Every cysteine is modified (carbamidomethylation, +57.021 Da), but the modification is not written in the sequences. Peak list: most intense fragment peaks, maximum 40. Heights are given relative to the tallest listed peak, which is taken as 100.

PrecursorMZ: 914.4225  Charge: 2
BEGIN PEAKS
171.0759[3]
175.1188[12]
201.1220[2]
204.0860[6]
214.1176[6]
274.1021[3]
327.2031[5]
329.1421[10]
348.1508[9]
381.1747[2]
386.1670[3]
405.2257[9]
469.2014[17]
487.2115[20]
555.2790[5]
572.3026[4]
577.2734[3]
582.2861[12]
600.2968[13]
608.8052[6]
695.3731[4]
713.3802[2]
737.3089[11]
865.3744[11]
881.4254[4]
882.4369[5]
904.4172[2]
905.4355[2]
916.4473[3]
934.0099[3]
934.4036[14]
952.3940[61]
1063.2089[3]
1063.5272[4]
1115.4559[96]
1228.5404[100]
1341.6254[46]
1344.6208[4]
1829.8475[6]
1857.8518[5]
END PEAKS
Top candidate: TGDGK(+27.99)ILYSQCGDVMR 0.90
Elemental formula: C75H122N22O27S2
Theoretical neutral mass: 1826.8291 Da
Mass error: +0.7 ppm
Intensity explained: 82%
Bonds covered: 9 of 15
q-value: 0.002
Protein match: Myosin light polypeptide 6 (MYL6, P60660)
Protein positions: 22-37
Fragment matches: y10+ = 1228.5404, y9+ = 1115.4559, y8+ = 952.3940, y11+ = 1341.6254, b5+ = 487.2115, b5-H2O+ = 469.2014, b6+ = 600.2968, y1+ = 175.1188, b6-H2O+ = 582.2861, y6+ = 737.3089, int(DGK(+27.99)) = 329.1421, y3+ = 405.2257, int(GK(+27.99)) = 214.1176, int(GK(+27.99)I) = 327.2031, a6+ = 572.3026, b7-H2O+ = 695.3731, b3+ = 274.1021, y5+ = 577.2734, int(GDGK(+27.99)) = 386.1670, b7+ = 713.3802

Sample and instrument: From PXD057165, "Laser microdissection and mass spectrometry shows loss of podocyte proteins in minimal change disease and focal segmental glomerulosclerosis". The sample originates from Homo sapiens. Conditions of this sample: material: kidney glomeruli (laser-microdissected, FFPE biopsy); clinical group: membranous nephropathy. The enzyme used for digestion was trypsin. Source instrument: Q Exactive.